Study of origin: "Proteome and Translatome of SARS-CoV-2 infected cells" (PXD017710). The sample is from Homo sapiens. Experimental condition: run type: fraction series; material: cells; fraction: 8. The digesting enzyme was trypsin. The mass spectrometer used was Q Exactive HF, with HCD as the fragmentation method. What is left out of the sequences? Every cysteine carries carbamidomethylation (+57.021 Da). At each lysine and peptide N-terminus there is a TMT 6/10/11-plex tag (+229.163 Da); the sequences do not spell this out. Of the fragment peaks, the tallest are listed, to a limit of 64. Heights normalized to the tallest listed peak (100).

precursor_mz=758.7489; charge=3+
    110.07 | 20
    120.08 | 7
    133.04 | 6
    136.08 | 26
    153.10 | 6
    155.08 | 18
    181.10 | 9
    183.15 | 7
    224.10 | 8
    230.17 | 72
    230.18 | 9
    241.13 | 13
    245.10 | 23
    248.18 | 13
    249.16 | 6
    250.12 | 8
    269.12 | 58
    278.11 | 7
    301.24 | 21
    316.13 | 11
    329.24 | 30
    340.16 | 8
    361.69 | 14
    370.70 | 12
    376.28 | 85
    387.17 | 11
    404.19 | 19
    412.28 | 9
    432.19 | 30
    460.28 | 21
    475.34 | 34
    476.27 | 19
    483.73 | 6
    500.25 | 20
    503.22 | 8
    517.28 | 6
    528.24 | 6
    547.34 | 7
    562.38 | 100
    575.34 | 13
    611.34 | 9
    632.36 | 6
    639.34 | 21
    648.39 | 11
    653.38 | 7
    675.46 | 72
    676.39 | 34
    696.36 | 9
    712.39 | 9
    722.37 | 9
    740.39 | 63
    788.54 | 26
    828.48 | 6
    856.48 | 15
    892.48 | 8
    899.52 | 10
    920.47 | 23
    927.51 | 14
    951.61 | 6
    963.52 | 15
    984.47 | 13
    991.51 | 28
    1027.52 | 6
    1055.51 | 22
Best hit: VM[Oxidation]YTPM[Oxidation]APGNYLISVK (secure, 99%)
Modifications: oxidation on M2 and oxidation on M6; Formula: C98[13C]8H170N20[15N]2O28S2; Precursor mass error: +1.9 ppm; Matched intensity: 73%; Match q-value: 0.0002; Precursor neutral mass: 2273.225 Da
Peak labels: 376.28 -> y1+, 475.34 -> y2+, 562.38 -> y3+, 675.46 -> y4+, 788.54 -> y5+, 951.61 -> y6+, 329.24 -> b1+, 476.27 -> b2+, 639.34 -> b3+, 740.39 -> b4+, 984.47 -> b6+, 1055.51 -> b7+, 412.28 -> b2-CH4SO+, 575.34 -> b3-CH4SO+, 676.39 -> b4-CH4SO+, 722.37 -> b4-H2O+, 920.47 -> b6-CH4SO+, 991.51 -> b7-CH4SO+, 301.24 -> a1+, 611.34 -> a3+, 712.39 -> a4+, 1027.52 -> a7+, 155.08 -> internal PG, 245.10 -> internal PM[Oxidation], 250.12 -> internal NY-CO, 269.12 -> internal PGN, 278.11 -> internal NY, 316.13 -> internal PM[Oxidation]A, 340.16 -> internal APGN, 432.19 -> internal PGNY, 136.08 -> imm Y, 230.17 -> tag ion